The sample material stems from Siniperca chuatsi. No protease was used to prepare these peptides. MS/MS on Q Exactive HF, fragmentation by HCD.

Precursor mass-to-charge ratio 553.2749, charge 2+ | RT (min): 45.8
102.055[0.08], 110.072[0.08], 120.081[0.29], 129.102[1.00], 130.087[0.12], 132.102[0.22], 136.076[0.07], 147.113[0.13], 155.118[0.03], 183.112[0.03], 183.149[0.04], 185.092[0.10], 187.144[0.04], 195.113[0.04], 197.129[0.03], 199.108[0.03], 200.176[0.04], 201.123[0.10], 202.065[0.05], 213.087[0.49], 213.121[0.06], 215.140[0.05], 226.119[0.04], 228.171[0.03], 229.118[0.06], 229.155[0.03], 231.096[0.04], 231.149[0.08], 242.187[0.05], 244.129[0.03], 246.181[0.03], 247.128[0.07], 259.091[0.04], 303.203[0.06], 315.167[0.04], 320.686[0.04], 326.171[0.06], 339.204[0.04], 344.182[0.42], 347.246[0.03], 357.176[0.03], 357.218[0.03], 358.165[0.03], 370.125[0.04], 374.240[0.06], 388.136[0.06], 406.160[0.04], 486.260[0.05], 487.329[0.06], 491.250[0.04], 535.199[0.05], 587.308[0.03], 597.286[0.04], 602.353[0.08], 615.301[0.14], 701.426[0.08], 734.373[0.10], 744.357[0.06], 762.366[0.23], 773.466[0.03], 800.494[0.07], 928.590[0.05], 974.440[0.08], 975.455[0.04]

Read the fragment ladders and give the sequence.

With a charge of 2+, the precursor at m/z 553.2749 amounts to 1104.535 Da as a neutral molecule.

The y series goes from the C-terminus, and its starting value is water plus a proton (19.018):
y1 132.102: +113.084 = L/I
y2 247.128: +115.026 = D
y3 344.182: +97.054 = P
y4 491.250: +147.068 = F
What is left from the last y ion to MH+: 614.29 = a stretch that the mass alone does not identify

From the N-terminus, the b series, with one proton (1.007) as its origin:
b2 228.171: +227.164 = tentatively K + V, order unknown
b3 357.218: +129.047 = E
b4 486.260: +129.042 = E
b5 615.301: +129.041 = E
b6 762.366: +147.065 = F
b8 974.440: +212.074 = tentatively D + P, order unknown
Last b -> MH+ - H2O (whole peptide): 113.09 = L/I

That gives <gap 227.164>EEEFPDL; these steps do not settle the rest. Mass does not tell L from I, so L stands for either.

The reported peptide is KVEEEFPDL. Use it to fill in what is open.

227.164 Da is KV, whose residues add up to 227.163.
The whole peptide comes to 1104.534 Da, against 1104.535 measured.

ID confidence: 0.99
Matched peaks: y(3) 344.18, F immonium 120.08, b(6) 762.37, y(1) 132.10, b(5) 615.30, a(6) 734.37, E immonium 102.06, b(8) 974.44, y(2) 247.13, int. EEE 388.14, y(3)-H2O 326.17, y(2)-H2O 229.12, b(6)-H2O 744.36, b(4) 486.26, b(5)-H2O 597.29, b(3)-H2O 339.20, int. EEE-H2O 370.13, a(2) 200.18, int. EEF 406.16, y(4) 491.25, b(3) 357.22, a(5) 587.31, b(2) 228.17
Probably mixed in: KADKEIEDLKIKVVDLAGVK, charge 4, m/z 553.58; its peaks: y(1) 147.11, y(2) 246.18, y(3) 303.20, b(3) 315.17, y(4) 374.24, y(6) 602.35, y(8) 800.49